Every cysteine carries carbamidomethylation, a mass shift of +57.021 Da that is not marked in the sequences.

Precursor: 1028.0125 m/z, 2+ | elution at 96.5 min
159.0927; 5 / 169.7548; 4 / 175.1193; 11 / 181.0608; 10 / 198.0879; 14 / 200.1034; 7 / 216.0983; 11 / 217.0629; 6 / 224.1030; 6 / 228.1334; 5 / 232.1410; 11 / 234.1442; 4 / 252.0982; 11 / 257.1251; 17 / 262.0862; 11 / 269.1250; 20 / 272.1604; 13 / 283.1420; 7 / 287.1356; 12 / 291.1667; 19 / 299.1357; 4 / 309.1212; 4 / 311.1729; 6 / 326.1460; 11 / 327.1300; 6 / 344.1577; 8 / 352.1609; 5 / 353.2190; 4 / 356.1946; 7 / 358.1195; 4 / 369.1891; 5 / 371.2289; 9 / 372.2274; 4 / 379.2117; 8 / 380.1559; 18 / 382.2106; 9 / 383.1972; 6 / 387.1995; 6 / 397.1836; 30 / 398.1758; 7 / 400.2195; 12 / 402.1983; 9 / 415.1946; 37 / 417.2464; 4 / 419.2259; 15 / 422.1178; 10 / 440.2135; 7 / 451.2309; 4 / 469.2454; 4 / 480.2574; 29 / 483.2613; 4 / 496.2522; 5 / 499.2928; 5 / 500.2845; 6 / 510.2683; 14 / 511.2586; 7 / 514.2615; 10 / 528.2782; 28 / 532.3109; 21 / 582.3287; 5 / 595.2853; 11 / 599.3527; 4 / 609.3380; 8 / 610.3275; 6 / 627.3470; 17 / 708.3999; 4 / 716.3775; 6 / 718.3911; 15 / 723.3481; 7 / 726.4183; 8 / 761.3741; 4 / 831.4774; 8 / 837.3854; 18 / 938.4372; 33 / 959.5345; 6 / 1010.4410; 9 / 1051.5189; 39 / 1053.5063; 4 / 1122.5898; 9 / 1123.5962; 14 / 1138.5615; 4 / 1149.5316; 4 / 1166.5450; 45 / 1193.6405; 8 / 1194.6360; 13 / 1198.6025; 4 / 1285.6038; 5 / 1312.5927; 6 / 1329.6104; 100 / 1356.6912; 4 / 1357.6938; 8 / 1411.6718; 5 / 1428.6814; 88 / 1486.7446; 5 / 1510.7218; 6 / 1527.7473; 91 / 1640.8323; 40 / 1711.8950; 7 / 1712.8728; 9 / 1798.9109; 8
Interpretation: GAQSAIVVYDITNQDTFGR
Probability correct: 0.99
Molecular formula: C89H139N25O31
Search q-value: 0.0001
From protein: small monomeric GTPase (733058, Q19N36)
Position in protein: 94-112
Residues the ladder does not order: G1-Q3
Annotated peaks: 175.1193 (y1) | 198.0879 (internal-QS-H2O) | 200.1034 (internal-AQ) | 216.0983 (internal-QS) | 232.1410 (y2) | 257.1251 (b3) | 269.1250 (internal-AQS-H2O) | 272.1604 (internal-SAI) | 287.1356 (internal-AQS) | 326.1460 (b4-H2O) | 327.1300 (b4-NH3) | 344.1577 (b4) | 371.2289 (internal-SAIV) | 379.2117 (y3) | 387.1995 (a5) | 397.1836 (b5-H2O) | 400.2195 (internal-QSAI) | 415.1946 (b5) | 480.2574 (y4) | 500.2845 (a6) | 510.2683 (b6-H2O) | 528.2782 (b6) | 595.2853 (y5) | 599.3527 (a7) | 609.3380 (b7-H2O) | 610.3275 (b7-NH3) | 627.3470 (b7) | 708.3999 (b8-H2O) | 723.3481 (y6) | 726.4183 (b8) | 837.3854 (y7) | 938.4372 (y8) | 1051.5189 (y9) | 1166.5450 (y10) | 1312.5927 (y11-NH3) | 1329.6104 (y11) | 1428.6814 (y12) | 1510.7218 (y13-NH3) | 1527.7473 (y13) | 1640.8323 (y14) | 1798.9109 (y16)
Another precursor seems to contribute: M[Oxidation]NCM[Oxidation]EYAYQLWLQGSK, 2+, precursor 1027.44. Ions: 234.1442 (y2) | 262.0862 (b2) | 291.1667 (y3) | 419.2259 (y4) | 422.1178 (b3) | 532.3109 (y5) | 718.3911 (y6) | 831.4774 (y7) | 959.5345 (y8) | 1122.5898 (y9) | 1193.6405 (y10) | 1356.6912 (y11)

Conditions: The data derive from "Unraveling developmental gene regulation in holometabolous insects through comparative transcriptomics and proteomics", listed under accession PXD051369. Source organism: Bombyx mori. Recorded for this sample: material: whole animal; time: egg, freshly laid (white); stage: egg. Enzyme: trypsin. Fragmentation by HCD; spectra measured on Orbitrap Exploris 480.